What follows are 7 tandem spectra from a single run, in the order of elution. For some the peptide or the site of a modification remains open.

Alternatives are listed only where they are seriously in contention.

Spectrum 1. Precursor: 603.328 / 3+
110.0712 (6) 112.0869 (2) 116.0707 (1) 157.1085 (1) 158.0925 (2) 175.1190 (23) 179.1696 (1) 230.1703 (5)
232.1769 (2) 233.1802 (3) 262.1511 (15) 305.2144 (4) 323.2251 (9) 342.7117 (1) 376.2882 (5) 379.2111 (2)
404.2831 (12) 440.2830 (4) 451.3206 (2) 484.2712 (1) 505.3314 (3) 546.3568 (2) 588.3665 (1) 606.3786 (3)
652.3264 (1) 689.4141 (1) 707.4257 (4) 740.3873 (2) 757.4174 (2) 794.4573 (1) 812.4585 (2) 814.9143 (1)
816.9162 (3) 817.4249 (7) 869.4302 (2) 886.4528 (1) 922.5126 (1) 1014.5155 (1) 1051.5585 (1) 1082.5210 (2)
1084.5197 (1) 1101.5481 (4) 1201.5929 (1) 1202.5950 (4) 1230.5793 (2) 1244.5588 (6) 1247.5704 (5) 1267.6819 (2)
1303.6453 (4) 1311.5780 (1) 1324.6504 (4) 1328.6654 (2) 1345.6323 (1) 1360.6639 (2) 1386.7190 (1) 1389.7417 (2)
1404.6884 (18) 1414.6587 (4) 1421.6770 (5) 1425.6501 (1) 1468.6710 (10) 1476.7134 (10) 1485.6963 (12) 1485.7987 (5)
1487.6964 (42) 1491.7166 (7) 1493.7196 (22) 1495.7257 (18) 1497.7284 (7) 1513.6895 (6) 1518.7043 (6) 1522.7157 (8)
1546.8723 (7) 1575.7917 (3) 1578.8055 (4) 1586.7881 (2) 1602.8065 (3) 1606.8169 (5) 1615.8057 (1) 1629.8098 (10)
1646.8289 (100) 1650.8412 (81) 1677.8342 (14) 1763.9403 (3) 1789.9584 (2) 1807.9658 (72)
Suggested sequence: no confident match

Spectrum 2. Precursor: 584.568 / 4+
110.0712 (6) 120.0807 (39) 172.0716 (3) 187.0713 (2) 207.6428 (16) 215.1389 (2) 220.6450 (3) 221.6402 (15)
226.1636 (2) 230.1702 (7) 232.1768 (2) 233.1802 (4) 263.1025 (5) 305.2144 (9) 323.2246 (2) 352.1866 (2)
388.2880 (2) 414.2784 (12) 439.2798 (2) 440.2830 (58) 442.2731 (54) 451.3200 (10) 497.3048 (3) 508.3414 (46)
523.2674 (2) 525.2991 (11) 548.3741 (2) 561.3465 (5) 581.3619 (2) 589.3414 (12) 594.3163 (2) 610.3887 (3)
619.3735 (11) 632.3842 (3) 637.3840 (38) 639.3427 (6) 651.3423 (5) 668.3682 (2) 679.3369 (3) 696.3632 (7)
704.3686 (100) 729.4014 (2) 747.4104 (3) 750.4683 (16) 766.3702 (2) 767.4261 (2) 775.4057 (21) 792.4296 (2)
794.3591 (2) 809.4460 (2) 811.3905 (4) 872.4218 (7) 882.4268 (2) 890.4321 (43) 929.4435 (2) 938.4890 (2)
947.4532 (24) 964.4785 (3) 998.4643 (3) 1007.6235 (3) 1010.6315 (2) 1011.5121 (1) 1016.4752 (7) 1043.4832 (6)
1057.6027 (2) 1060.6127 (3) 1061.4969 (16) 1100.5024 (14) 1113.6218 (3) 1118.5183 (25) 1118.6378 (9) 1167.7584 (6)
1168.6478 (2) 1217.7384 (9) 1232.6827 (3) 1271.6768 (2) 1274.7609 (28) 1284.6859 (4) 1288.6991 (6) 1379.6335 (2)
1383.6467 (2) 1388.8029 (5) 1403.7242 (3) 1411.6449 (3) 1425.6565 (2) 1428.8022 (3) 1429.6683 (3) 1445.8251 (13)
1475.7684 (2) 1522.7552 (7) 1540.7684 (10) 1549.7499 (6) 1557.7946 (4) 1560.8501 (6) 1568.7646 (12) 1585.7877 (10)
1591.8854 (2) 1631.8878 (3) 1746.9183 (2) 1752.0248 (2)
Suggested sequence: not identified

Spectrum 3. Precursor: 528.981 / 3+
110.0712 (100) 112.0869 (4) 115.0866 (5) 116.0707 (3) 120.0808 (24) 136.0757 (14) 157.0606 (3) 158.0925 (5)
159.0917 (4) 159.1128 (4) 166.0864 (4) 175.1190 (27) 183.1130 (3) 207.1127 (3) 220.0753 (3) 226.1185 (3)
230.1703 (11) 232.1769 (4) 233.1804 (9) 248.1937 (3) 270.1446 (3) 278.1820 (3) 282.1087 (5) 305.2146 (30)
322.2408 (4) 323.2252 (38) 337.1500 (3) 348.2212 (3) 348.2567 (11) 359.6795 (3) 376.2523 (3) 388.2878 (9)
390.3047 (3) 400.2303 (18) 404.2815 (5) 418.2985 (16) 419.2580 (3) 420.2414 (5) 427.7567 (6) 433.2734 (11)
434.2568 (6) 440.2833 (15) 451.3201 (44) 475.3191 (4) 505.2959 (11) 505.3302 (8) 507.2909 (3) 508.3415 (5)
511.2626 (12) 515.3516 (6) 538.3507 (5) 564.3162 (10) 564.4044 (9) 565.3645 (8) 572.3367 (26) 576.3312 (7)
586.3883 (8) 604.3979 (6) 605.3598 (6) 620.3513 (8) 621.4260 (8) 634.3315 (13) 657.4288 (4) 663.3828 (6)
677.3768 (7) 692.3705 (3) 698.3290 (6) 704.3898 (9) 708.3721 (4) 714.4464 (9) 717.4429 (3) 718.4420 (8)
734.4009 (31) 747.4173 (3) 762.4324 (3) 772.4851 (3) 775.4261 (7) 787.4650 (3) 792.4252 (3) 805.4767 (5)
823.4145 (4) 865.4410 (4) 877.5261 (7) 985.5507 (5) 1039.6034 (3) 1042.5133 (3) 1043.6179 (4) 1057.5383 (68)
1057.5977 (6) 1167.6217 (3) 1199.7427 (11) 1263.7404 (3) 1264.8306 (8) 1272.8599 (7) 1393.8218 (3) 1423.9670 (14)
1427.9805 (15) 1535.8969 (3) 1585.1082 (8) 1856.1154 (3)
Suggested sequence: (tmtpro)-EAATC(cam)ALLK(tmtpro)
Conf.: 80%
Could also be: something else (confidence 20%)
Fragment annotation:
305.2146,cleaved tag
434.2568,b1
451.3201,y1
505.2959,b2
564.4044,y2
576.3312,b3
677.3768,b4
Further peaks fit a co-eluting peptide: (tmtpro)-GTAAEMVAVK(tmtpro), 3+, precursor 528.98. Ions: b4 605.3598, y3 621.4260, b5 734.4009, b6 865.4410

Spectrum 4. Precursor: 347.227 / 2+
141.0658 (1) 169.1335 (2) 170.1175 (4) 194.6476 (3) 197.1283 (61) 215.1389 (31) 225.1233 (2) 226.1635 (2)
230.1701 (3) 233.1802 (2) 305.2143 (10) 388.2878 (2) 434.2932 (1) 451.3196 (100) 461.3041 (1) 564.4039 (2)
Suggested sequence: none found

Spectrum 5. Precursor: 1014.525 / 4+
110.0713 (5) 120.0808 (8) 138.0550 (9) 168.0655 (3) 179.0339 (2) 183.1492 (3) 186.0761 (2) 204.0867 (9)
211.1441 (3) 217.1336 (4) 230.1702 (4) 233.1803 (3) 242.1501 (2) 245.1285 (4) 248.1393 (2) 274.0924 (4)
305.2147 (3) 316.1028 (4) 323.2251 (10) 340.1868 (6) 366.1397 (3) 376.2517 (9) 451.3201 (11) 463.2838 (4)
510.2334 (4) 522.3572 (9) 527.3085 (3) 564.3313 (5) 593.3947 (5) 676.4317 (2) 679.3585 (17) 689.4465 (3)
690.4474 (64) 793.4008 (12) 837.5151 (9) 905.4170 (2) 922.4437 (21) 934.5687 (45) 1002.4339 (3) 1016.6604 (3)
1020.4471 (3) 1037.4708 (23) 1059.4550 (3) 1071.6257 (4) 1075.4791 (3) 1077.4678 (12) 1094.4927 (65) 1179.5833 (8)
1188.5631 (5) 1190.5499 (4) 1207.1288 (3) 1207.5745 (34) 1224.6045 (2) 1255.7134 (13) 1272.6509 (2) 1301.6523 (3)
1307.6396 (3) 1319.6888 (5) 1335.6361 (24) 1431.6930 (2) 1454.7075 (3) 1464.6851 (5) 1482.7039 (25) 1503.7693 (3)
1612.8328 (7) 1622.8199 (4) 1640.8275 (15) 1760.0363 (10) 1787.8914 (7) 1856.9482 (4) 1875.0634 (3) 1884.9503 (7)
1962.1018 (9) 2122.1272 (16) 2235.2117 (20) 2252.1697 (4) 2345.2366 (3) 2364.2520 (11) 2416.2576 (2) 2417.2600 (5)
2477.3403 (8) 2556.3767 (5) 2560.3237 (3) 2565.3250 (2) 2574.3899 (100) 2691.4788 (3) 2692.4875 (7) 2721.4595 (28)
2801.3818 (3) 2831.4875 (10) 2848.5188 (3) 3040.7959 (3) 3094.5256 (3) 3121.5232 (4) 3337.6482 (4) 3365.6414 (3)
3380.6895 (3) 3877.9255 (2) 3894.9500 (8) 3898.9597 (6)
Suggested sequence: no confident match

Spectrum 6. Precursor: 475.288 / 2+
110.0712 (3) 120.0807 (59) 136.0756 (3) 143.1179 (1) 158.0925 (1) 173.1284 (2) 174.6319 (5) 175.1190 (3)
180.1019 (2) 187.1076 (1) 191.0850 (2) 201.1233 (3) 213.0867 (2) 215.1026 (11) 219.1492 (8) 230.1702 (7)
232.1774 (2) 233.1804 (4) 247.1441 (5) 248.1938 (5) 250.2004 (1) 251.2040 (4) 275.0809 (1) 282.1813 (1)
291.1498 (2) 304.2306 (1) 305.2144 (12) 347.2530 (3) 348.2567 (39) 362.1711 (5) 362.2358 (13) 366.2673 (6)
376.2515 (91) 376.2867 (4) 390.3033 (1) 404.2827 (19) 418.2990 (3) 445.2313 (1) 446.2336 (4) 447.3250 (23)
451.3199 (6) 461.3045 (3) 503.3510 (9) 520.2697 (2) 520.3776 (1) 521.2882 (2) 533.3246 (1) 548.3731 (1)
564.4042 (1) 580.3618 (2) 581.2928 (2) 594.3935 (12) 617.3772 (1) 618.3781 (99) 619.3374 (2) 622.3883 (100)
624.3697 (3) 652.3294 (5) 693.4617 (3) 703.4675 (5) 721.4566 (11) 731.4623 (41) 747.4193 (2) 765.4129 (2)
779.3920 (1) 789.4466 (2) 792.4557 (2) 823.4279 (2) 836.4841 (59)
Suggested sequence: no confident match

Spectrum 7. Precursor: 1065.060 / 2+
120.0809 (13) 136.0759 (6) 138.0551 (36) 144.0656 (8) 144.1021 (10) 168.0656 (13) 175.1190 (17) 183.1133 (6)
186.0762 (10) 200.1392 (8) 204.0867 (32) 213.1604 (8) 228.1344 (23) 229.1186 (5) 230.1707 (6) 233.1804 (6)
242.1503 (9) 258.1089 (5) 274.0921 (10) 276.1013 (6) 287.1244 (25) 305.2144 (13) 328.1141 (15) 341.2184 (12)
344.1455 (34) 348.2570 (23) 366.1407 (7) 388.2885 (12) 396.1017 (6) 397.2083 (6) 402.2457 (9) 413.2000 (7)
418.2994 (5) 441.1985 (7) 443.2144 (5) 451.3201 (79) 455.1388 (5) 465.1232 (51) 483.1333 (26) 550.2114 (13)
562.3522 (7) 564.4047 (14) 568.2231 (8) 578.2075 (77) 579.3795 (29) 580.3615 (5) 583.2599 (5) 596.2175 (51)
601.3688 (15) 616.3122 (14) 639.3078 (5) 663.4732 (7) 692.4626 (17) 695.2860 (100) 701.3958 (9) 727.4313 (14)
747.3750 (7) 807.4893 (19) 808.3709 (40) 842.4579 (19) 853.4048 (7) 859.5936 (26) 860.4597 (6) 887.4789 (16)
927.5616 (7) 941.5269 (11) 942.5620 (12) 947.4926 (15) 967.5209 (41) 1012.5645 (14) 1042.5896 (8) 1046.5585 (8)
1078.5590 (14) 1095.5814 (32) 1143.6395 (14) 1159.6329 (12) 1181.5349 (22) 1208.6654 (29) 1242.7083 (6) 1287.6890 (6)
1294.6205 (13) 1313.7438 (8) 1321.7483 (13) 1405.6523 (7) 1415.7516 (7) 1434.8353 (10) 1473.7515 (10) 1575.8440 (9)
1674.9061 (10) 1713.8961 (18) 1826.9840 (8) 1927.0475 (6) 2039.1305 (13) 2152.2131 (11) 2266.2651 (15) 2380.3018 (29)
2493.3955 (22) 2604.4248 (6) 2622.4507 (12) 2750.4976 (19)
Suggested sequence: none found

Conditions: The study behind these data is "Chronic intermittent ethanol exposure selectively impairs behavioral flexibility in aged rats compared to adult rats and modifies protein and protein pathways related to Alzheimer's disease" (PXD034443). Derived from Rattus norvegicus. Sample details: material: hippocampus; time: aged (70 weeks old at start); tmt mix: ethanol gavage and water gavage rats; fraction: 4. For digestion, trypsin was used. MS used: Q Exactive HF.